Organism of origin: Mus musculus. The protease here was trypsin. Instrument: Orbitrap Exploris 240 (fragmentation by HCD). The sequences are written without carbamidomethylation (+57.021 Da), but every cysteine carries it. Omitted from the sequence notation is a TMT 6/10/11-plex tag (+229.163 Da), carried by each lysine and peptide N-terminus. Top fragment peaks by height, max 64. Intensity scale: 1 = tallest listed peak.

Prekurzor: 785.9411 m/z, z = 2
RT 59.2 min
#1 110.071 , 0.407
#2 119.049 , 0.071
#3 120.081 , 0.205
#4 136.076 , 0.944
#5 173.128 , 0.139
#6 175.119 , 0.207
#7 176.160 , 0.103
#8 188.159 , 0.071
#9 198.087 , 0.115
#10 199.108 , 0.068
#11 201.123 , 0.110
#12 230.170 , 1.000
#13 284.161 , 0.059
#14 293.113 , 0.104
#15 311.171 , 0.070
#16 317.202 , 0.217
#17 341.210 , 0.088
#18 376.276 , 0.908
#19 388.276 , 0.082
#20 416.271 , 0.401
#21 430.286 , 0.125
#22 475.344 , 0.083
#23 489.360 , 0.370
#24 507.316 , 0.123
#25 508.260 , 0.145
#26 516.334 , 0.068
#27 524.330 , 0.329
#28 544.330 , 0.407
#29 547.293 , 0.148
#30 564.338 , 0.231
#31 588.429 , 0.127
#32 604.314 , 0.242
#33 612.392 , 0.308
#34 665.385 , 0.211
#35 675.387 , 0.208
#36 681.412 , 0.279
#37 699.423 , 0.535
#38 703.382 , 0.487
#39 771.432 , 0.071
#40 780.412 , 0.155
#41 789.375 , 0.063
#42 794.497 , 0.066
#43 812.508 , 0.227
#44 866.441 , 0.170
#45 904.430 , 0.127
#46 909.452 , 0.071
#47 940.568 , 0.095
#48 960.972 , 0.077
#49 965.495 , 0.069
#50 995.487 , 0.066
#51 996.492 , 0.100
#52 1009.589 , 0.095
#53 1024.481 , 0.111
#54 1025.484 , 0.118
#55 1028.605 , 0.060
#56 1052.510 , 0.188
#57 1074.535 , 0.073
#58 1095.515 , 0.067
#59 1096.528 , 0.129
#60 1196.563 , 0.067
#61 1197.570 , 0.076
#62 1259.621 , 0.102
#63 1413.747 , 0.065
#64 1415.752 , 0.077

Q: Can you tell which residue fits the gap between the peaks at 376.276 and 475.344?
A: With a residue mass of 99.068, valine (V) matches the gap of 99.068.

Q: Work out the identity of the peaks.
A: cleaved tag = 230.170 | imm. Y = 136.076 | y1 = 376.276 | b2 = 508.260 | b8 = 1096.528 | y2 = 475.344 | b7 = 965.495

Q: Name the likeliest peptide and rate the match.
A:
1. YDLGGMVMVK: 99%

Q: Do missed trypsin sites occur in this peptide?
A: None.

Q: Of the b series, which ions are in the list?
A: b2, b7 and b8.

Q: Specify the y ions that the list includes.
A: y1 and y2.